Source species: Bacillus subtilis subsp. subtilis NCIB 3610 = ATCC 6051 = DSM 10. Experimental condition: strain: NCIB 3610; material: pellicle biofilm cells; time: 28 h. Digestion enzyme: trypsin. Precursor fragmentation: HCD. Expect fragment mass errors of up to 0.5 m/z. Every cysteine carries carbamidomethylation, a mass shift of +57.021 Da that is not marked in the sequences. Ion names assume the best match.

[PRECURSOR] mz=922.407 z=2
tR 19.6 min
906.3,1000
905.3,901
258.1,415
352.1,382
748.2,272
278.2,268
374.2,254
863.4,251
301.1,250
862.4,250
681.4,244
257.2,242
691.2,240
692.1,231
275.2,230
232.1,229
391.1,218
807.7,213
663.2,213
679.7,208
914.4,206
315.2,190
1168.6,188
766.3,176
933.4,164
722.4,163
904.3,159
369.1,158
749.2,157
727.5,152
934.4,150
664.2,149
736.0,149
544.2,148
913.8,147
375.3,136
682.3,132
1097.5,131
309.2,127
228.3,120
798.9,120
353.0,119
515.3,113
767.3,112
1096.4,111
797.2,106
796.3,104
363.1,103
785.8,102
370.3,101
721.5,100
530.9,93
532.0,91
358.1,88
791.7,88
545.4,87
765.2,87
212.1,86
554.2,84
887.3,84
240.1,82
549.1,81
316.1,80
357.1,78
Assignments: 257.2 [y2-H2O]; 258.1 [y2-NH3]; 275.2 [y2]; 357.1 [y3-NH3]; 363.1 [a3]; 374.2 [y3]; 391.1 [b3]; 544.2 [y5]; 549.1 [b5]; 681.4 [y6]; 682.3 [y6 13C]; 727.5 [y13++]; 748.2 [b7]; 749.2 [b7 13C]; 796.3 [y7]; 933.4 [y8]; 1096.4 [y9]
Putative peptide: DDCGTQAYHDHGIVQK, very high, 99%
Formula: C76H114N24O28S
Intensity explained: 26%
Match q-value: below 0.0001
Protein's organism: Bacillus subtilis
Order not shown by the fragments: D1-C3, G4-T5, Q6-A7, G12-I13, Q15-K16